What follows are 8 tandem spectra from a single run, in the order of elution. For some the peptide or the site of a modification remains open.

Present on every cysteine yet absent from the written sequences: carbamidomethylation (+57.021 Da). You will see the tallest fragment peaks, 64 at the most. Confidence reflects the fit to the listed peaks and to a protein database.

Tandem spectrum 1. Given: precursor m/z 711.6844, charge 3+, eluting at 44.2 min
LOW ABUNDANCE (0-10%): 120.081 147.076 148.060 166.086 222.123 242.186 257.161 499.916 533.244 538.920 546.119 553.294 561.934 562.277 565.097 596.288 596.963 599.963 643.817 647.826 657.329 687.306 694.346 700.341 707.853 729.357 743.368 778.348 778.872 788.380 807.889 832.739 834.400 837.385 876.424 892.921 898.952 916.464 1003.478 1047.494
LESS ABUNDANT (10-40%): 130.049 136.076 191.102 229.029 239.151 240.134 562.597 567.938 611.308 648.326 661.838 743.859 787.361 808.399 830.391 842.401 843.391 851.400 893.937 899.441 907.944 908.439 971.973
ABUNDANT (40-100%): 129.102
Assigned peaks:
136.076: Y immonium
191.102: y2
242.186: b2
647.826: y11-H2O^2+
648.326: y6
661.838: b11^2+
700.341: y12^2+
743.368: b12^2+
807.889: b13^2+
830.391: y14-H2O^2+
842.401: b14-H2O^2+
851.400: b14^2+
898.952: b15-H2O^2+
899.441: b15-NH3^2+
907.944: b15^2+
908.439: b15^2+ iso1
971.973: b16^2+
Ranking:
#1 KLVDYDSARHHYESLQTA	90%
Chemical formula: C93H141N27O31
Source protein: Myc box-dependent-interacting protein 1 (BIN1, O00499)

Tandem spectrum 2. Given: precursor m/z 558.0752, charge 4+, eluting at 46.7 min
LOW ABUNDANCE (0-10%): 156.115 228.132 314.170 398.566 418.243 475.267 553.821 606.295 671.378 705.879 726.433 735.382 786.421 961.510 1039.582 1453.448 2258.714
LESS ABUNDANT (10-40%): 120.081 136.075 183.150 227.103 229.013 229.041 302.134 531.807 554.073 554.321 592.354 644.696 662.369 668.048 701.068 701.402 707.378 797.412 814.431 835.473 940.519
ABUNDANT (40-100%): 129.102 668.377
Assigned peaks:
120.081: F immonium
228.132: int VAG
418.243: y7^2+
475.267: y8^2+
531.807: y9^2+
553.821: precursor-NH3^4+
554.073: precursor-NH3^4+ iso1
554.321: precursor-NH3^4+ iso2
592.354: y5
668.048: y19^3+
668.377: y19^3+ iso1
701.068: y20^3+
701.402: y20^3+ iso1
707.378: y6
835.473: y7
Ranking:
#1 KVAGASRIIGVDINKDKFARA	90%
Chemical formula: C98H169N31O28
Source protein: Alcohol dehydrogenase class-3 (ADH5, P11766)

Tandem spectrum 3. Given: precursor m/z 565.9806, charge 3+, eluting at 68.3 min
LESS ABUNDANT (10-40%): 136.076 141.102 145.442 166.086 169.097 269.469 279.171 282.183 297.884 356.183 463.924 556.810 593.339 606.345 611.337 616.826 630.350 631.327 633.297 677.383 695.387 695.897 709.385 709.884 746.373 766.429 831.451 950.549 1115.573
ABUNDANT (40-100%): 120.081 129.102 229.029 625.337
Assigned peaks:
120.081: F immonium
166.086: y1
279.171: y2
282.183: int PAL
556.810: b9^2+
616.826: b10-NH3^2+
625.337: b10^2+
633.297: b5
709.385: b12^2+
709.884: b12^2+ iso1
746.373: b6
950.549: y8
Ranking:
#1 KEM(+15.99)VELPLRHPALF	90%
Chemical formula: C78H126N20O20S
Source protein: Transitional endoplasmic reticulum ATPase (VCP, P55072)

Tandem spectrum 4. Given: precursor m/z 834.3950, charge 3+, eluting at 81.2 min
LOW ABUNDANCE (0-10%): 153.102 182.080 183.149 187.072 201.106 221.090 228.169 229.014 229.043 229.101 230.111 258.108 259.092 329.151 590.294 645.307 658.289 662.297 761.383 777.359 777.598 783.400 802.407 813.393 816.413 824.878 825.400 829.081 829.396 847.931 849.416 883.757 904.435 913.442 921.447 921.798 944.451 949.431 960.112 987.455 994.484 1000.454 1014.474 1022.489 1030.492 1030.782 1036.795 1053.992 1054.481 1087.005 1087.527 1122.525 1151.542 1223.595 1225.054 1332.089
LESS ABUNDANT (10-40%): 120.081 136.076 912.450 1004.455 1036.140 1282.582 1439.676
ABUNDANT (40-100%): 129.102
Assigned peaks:
120.081: F immonium
136.076: Y immonium
182.080: y1
329.151: y2
783.400: b13^2+
847.931: b14^2+
912.450: b15^2+
1022.489: b17^2+
1087.005: b18^2+
1151.542: b19-H2O^2+
1223.595: b10
Ranking:
#1 KPIWTRNPDDITQEEYGEFY	90%
Chemical formula: C114H161N27O37
Source protein: Heat shock protein HSP 90-beta (HSP90AB1, P08238)

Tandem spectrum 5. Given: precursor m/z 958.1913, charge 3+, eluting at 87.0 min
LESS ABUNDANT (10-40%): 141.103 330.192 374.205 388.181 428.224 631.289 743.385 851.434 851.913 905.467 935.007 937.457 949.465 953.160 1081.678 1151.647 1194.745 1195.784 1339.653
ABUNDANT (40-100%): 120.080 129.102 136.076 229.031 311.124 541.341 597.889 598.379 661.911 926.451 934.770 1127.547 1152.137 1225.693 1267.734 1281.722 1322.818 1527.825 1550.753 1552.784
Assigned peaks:
120.080: F immonium
136.076: Y immonium
311.124: y2
541.341: b9^2+
661.911: b11^2+
1081.678: b9
1151.647: b20^2+
1281.722: b22^2+
1322.818: b11
1339.653: y11
1550.753: y13
Ranking:
#1 KILRQTEVLLQPNPSARVEEFLYE	90%
Chemical formula: C130H210N34O39
Source protein: Endophilin-B2 (SH3GLB2, Q9NR46)

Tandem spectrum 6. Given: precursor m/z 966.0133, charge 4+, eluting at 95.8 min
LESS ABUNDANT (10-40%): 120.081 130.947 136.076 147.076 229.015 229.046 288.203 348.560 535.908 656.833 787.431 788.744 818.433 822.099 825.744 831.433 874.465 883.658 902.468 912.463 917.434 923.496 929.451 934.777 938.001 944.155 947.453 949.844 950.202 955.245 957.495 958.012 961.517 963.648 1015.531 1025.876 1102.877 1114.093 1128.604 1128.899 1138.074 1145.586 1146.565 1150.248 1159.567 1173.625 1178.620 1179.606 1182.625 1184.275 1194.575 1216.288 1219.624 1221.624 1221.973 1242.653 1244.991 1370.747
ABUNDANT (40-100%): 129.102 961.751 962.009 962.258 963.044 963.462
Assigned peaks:
288.203: y2
787.431: y6
818.433: y13^2+
822.099: y20^3+
902.468: y7
961.517: precursor-H2O^4+
961.751: precursor-NH3^4+
962.009: precursor-NH3^4+ iso1
962.258: precursor-NH3^4+ iso2
1015.531: y8
1128.604: b10
1145.586: y28^3+
1178.620: y29^3+
1242.653: y10
1244.991: y31^3+
1370.747: y11
Ranking:
#1 KAQVEQELTTLRLQLEETDHQKNLLDEELQRL	90%
Chemical formula: C165H278N48O58
Source protein: Plectin (PLEC, Q15149)

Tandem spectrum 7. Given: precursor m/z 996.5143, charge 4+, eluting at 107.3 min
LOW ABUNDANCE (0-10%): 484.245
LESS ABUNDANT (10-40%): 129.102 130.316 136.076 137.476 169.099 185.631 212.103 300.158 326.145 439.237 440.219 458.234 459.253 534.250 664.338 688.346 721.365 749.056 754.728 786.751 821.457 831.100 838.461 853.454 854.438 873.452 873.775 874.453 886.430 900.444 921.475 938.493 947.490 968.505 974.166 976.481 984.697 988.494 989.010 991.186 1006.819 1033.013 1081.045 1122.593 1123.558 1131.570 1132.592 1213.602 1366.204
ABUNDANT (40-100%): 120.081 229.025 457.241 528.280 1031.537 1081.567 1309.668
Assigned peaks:
129.102: b2^2+
136.076: Y immonium
169.099: int AP
212.103: int PN
300.158: int LDA
326.145: int PNN
440.219: y4-NH3
457.241: y4
528.280: y5
664.338: b18^3+
754.728: b21^3+
838.461: b15^2+
854.438: b24^3+
873.452: b25^3+
938.493: b17^2+
1031.537: b19^2+
1081.045: b20^2+
1122.593: b21-H2O^2+
1131.570: b21^2+
1309.668: b25^2+
1366.204: b26^2+
Ranking:
#1 KKASYLDCIRAIAANEADAVTLDAGLVYDAYLAPNNL	90%
Chemical formula: C176H280N46O57S
Source protein: Serotransferrin (TF, P02787)

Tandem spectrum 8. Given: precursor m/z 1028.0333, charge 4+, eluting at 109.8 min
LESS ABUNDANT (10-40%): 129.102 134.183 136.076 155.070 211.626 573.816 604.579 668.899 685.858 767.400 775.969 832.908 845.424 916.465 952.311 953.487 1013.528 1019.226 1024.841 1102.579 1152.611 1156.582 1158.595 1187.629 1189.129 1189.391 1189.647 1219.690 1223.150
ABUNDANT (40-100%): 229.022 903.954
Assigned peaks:
129.102: y1-H2O
136.076: Y immonium
685.858: b14^2+
767.400: b15^2+
832.908: b16^2+
845.424: y8
903.954: b18^2+
916.465: y9
953.487: b19^2+
1102.579: y20^2+
1156.582: b12-H2O
1158.595: y11
1187.629: y22^2+
1223.150: y23^2+
Ranking:
#1 KGNYAERVGAGAPVYMAAVLEYLTAEILELAGNAARDNK	60%
#2 another sequence or form	40%

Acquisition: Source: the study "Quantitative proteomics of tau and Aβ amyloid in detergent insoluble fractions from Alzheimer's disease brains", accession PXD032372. Sample: Homo sapiens. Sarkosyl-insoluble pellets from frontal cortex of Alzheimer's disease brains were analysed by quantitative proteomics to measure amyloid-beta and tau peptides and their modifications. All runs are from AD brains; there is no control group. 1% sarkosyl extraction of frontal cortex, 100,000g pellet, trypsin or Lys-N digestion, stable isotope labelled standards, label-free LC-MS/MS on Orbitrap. Recorded for this sample: material: frontal cortex; clinical group: Alzheimer's disease. Proteins were digested with Lys-N. Mass spectrometer Orbitrap Eclipse, fragmentation HCD.